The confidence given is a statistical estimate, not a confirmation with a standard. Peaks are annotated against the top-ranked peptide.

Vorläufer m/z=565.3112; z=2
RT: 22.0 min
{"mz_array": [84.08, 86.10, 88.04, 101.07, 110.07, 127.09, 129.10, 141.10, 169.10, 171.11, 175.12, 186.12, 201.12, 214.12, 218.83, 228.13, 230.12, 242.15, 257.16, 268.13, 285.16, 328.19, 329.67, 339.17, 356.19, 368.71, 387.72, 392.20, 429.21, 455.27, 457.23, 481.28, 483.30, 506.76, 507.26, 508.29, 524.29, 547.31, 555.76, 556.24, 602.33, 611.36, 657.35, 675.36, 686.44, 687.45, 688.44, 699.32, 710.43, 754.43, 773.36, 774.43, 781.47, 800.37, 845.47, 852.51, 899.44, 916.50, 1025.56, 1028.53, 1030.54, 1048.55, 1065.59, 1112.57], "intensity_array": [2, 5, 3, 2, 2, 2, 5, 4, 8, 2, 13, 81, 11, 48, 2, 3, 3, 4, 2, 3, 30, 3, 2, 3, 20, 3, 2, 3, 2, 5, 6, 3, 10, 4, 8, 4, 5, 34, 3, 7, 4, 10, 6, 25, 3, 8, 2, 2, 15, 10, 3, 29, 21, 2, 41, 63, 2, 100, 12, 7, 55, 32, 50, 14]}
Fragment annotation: 916.50 [y8] | 186.12 [a2] | 852.51 [y8-64] | 214.12 [b2] | 845.47 [y7] | 547.31 [y4] | 285.16 [b3] | 774.43 [y6] | 675.36 [y5] | 781.47 [y7-64] | 356.19 [b4] | 710.43 [y6-64] | 175.12 [y1] | 483.30 [y4-64] | 611.36 [y5-64] | 455.27 [b5] | 508.29 [y9(2+)] | 242.15 [internal-VAA] | 268.13 [b3-17] | 339.17 [b4-17] | 228.13 [internal-VQ] | 329.67 [y5-17(2+)] | 84.08 [imm(K-17)] | 101.07 [imm(Q)] | 257.16 [a3] | 171.11 [internal-VA] | 387.72 [y6(2+)]
Rank 1: NVAAVQPM[+15.9949]KR, confident, 99%
Monoisotopic mass: 1128.6074 Da; Precursor mass error: +0.4 ppm; Matched intensity: 65%; Bond coverage: 7 of 9; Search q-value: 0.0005; Protein match: Ribosome quality control complex subunit NEMF (NEMF, O60524); Measured neutral mass: 1128.608 Da; Order taken from the database: P7-K9

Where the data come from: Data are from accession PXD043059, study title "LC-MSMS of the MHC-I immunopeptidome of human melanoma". organism=Homo sapiens. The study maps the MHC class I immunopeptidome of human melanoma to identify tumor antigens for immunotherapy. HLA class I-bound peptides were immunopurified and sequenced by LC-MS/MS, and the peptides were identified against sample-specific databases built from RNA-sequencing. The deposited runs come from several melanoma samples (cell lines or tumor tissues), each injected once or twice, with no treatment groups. Conditions of this sample: extract: MHC class I immunoprecipitated peptides. Digestion enzyme: none used. The instrument was orbitrap.